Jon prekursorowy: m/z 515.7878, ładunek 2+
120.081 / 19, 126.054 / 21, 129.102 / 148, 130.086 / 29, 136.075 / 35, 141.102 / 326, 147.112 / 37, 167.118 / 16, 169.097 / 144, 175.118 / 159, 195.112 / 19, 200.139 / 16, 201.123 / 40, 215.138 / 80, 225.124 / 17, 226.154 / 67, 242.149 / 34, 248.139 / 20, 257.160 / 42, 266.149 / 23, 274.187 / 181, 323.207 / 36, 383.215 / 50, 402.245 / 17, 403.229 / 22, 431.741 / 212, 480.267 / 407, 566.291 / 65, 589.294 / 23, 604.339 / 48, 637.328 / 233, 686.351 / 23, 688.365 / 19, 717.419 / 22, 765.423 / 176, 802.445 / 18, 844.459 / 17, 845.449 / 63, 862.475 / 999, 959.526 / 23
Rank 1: APPKAYEVR, high
Mods: none
Elemental formula: C47H75N13O13
Mass error: +0.3 ppm
Source protein: All-trans-retinol dehydrogenase [NAD(+)] ADH1B (ADH1B, P00325)
Species: Homo sapiens
Order taken from the database: none
Fragment assignments: 136.075 [imm Y] | 141.102 [a2] | 167.118 [internal PP-28] | 169.097 [b2] | 175.118 [y1] | 195.112 [internal PP] | 200.139 [internal KA] | 226.154 [internal PK] | 248.139 [b3-18] | 257.160 [y2-17] | 266.149 [b3] | 274.187 [y2] | 323.207 [internal PPK] | 383.215 [y6^2+] | 403.229 [y3] | 431.741 [y7^2+] | 480.267 [y8^2+] | 566.291 [y4] | 589.294 [internal PKAYE] | 637.328 [y5] | 686.351 [internal PPKAYE] | 688.365 [internal PKAYEV] | 765.423 [y6] | 844.459 [y7-18] | 845.449 [y7-17] | 862.475 [y7] | 959.526 [y8]

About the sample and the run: Sampled organism(s): Homo sapiens. The sample: clinical group: histologically normal; time: fetal; material: heart; extract: basic reversed-phase peptide fractionation; method: basic reversed-phase fractionation, LTQ Orbitrap Elite; fraction: 03. Frag. method: HCD.